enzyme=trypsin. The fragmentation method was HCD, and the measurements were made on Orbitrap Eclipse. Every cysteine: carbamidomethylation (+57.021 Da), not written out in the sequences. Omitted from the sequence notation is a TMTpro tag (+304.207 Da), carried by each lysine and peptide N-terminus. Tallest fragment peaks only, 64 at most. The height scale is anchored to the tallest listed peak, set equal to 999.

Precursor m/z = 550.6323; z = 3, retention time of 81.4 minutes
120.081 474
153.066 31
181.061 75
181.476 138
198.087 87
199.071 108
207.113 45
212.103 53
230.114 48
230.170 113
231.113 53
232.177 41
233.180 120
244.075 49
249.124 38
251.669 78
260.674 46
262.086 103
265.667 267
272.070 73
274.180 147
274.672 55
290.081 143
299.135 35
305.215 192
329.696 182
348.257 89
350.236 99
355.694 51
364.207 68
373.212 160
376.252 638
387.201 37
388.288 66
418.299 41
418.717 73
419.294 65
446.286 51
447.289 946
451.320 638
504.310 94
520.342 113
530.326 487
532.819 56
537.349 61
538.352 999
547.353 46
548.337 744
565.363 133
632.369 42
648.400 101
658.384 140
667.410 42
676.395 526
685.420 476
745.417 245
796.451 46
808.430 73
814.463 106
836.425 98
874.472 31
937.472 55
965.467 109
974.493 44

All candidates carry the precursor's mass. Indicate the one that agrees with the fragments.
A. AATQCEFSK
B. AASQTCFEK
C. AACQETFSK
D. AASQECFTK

(A)

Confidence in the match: 99%
Assignments:
* 451.320 = y1 +K
* 538.352 = y2 +S
* 685.420 = y3 +F
* 814.463 = y4 +E
* 974.493 = y5 +C
* 376.252 = b1 +A
* 447.289 = b2 +A
* 548.337 = b3 +T
* 676.395 = b4 +Q
* 836.425 = b5 +C
* 965.467 = b6 +E
* 260.674 = y2-H2O++
* 667.410 = y3-H2O
* 796.451 = y4-H2O
* 530.326 = b3-H2O
* 658.384 = b4-H2O
* 348.257 = a1
* 419.294 = a2
* 520.342 = a3
* 648.400 = a4
* 808.430 = a5
* 937.472 = a6
* 212.103 = int TQ-H2O
* 230.114 = int TQ
* 262.086 = int CE-CO
* 272.070 = int CE-H2O
* 290.081 = int CE
* 120.081 = immonium F
* 305.215 = whole tag